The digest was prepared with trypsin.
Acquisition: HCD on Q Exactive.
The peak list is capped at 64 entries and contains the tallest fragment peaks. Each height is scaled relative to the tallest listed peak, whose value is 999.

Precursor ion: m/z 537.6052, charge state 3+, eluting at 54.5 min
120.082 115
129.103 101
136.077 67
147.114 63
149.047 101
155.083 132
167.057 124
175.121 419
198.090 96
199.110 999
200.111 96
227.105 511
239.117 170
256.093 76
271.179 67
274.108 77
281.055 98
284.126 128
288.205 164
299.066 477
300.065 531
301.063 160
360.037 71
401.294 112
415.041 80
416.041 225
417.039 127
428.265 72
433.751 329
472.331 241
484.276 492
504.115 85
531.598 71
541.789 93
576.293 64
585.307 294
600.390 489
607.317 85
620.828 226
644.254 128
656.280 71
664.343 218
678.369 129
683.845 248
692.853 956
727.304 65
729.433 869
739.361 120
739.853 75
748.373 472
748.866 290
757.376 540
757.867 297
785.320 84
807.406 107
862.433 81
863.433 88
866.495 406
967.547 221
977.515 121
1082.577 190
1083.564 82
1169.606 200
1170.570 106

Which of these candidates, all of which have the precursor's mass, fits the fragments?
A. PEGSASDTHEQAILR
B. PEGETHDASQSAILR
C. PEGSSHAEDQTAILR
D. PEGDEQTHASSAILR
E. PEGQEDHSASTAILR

It is A, PEGSASDTHEQAILR. The number of matched b and y ions is 21 for A, 9 for B, 10 for C, 9 for D and 9 for E.

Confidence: 0.99
Explained peaks:
* 199.110 = a2
* 692.853 = y13^2
* 729.433 = y6
* 757.376 = y14^2
* 227.105 = b2
* 484.276 = y8^2
* 600.390 = y5
* 748.373 = y14-18^2
* 175.121 = y1
* 866.495 = y7
* 433.751 = y7^2
* 585.307 = y10^2
* 748.866 = y14-17^2
* 683.845 = y13-18^2
* 472.331 = y4
* 620.828 = y11^2
* 967.547 = y8
* 664.343 = y12^2
* 1169.606 = y10
* 1082.577 = y9
* 239.117 = internal TH
* 288.205 = y2
* 284.126 = b3
* 644.254 = b7
* 401.294 = y3
* 200.111 = a2 isotope
* 541.789 = y9^2
* 274.108 = internal EGS
* 531.598 = parent-18^3
* 271.179 = y2-17
* 727.304 = b8-18